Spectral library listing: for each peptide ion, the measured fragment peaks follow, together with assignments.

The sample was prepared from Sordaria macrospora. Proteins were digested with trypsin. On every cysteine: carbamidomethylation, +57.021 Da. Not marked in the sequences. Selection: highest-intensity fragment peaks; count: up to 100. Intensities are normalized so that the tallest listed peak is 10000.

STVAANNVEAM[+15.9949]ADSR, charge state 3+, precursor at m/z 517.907
110.069	1897
115.087	356 internal AA-CO
116.071	2355
120.081	2654
129.102	2242
130.066	314
130.086	472
132.081	352
136.075	469
138.055	480
143.082	2334 internal AA
143.119	298 internal VA-CO
147.113	568
155.082	345
158.095	603 y1-NH3
159.091	2145
161.092	2271 a2
169.098	345
169.133	816
171.077	1412 b2-H2O
171.112	1114 internal VA
173.093	372
173.129	357
175.119	2048 y1
186.088	773 internal AN
186.124	681
189.087	2971 b2
197.129	348
212.066	339
213.103	437
219.080	283 internal AM[+15.9949]
226.155	513
229.093	951 internal NN
230.130	323
241.098	283
242.149	640 internal VAA
249.123	1854
253.093	381
257.125	345 internal AAN
261.156	284
262.151	8633 y2
270.145	3184 b3-H2O
277.118	1407
283.104	641
288.153	1024 b3
300.130	875 internal ANN
323.209	630
330.112	537
339.112	1532
341.183	536 b4-H2O
354.141	671
359.193	1002 b4
371.167	770 internal AANN
377.178	1274 y3
394.208	252
400.158	324
408.187	396
411.186	318
412.219	419 b5-H2O
425.214	1010
430.232	376 b5
448.216	2656 y4
453.210	932
470.235	1147
500.245	930
526.265	339 b6-H2O
531.252	1671 y5-CH4SO
544.273	779 b6
552.279	316
565.264	309
574.273	905
595.250	2184 y5
602.289	5083 y6-CH4SO
605.269	262
615.795	842
617.279	375
622.293	828
623.279	779
632.296	1147
640.301	439 b7-H2O
641.289	1792 b7-NH3
650.814	296
651.313	1024
658.316	2371 b7
666.287	6196 y6
688.322	431
695.357	1063
704.307	406
713.323	1873
721.366	276
731.331	9717 y7-CH4SO
759.358	2053
777.324	1714 y7-H2O
795.329	10000 y7
828.418	1238
830.406	1449 y8-CH4SO
888.403	285
894.390	1163
944.432	326
1008.437	327 y9
Confidence: near certain